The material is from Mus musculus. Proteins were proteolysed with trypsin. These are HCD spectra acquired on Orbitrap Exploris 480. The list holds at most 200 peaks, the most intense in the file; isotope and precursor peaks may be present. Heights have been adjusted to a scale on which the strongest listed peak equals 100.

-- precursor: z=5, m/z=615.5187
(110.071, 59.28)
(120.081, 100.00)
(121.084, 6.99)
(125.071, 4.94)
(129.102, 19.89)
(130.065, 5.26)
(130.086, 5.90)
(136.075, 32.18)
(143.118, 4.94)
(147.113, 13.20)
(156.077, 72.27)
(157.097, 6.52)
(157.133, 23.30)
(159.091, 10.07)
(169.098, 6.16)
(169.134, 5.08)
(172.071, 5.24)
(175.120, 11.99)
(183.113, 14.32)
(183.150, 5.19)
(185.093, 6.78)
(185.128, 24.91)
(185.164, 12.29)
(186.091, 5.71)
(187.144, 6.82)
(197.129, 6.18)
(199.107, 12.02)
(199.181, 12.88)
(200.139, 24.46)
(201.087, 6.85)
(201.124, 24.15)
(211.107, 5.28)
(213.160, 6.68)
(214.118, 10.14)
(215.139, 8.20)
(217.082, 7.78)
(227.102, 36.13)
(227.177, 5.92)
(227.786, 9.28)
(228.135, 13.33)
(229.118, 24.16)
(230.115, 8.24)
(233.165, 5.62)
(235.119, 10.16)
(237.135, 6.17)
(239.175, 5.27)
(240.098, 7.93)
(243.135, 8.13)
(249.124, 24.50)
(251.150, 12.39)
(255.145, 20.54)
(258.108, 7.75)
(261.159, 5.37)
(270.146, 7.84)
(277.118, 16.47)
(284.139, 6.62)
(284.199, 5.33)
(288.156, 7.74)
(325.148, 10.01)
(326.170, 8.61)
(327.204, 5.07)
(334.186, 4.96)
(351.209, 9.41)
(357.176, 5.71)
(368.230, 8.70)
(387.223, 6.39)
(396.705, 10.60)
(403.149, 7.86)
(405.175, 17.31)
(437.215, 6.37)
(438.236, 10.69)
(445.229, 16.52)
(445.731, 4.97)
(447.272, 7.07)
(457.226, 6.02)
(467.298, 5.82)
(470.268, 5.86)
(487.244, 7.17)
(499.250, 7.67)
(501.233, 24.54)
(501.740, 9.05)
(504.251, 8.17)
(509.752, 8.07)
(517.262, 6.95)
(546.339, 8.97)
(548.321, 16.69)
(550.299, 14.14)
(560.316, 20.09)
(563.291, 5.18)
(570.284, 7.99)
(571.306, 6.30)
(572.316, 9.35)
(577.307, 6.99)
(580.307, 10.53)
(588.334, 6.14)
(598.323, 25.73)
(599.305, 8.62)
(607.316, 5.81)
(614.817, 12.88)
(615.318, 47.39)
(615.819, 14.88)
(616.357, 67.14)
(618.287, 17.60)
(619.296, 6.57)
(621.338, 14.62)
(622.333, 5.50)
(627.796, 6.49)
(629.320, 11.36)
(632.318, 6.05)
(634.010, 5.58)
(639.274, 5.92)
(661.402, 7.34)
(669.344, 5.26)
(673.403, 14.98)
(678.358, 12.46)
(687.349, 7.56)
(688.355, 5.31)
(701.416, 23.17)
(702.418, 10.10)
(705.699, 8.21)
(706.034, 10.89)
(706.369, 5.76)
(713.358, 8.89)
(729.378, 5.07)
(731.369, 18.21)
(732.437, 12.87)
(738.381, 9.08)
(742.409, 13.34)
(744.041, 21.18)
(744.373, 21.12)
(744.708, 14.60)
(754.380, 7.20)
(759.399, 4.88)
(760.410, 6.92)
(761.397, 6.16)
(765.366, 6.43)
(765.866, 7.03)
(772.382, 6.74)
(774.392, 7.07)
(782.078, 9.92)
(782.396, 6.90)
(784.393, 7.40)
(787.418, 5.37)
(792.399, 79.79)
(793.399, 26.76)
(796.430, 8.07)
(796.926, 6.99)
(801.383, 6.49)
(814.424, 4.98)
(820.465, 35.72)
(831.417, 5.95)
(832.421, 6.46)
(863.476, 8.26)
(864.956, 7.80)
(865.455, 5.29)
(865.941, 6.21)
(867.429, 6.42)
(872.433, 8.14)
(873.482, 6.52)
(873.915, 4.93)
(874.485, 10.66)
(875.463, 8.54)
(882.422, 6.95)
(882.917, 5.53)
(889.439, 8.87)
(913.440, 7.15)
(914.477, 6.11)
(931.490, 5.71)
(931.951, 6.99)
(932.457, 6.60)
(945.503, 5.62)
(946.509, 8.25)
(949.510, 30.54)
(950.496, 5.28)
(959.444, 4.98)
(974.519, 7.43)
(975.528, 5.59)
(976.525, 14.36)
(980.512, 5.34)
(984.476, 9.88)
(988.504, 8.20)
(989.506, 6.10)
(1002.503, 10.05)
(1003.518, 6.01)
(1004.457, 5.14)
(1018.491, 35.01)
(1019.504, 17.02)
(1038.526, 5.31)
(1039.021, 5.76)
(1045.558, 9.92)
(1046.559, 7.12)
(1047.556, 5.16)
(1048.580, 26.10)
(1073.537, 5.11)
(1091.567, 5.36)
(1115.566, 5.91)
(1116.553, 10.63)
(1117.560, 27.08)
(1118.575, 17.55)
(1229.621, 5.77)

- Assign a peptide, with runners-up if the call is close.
  FEQVNLLDSEAVHHLIHDFQPHVIVH 0.99

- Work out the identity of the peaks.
  imm F at 120.08, y1 at 156.08, imm H at 110.07, a2 at 249.12, y6 at 701.42, y19+++ at 744.04, y19+++ M+1 at 744.37, y2 at 255.15, b6 at 731.37, b5 at 618.29, b3 at 405.18, AVHH internal at 445.23, b2 at 277.12, y19+++ M+2 at 744.71, y8 at 976.53, y18+++ M+1 at 706.03, y6 M+1 at 702.42, y6++ at 351.21, PHVIV internal at 546.34, b6-H2O at 713.36, y3 at 368.23, y18+++ at 705.70, b4 at 504.25, y13++ at 796.43, DSEA internal at 403.15, y14++ at 864.96, PHVI internal at 447.27, imm F M+1 at 121.08, y13++ M+1 at 796.93, b5 M+1 at 619.30, b14-H2O++ at 801.38, EAVH internal at 437.22, y2-H2O at 237.14, y15++ at 914.48, y19++ at 1115.57, y4 at 467.30, y18+++ M+2 at 706.37, EQV internal at 357.18, y13-H2O++ at 787.42, y9 at 1091.57, y14++ M+1 at 865.46, y9-H2O at 1073.54, VNL internal at 327.20, PHV internal at 334.19

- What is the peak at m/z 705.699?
  The ion observed at m/z 705.699 is y18+++. It represents the last 18 residues (SEAVHHLIHDFQPHVIVH), charge 3+.

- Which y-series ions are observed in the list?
  y1, y2, y3, y4, y6, y8, y9, y13, y14, y15, y18 and y19.

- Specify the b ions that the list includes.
  b2, b3, b4, b5 and b6.

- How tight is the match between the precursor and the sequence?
  Theoretical m/z = 615.5187, thus error = 0.0 ppm.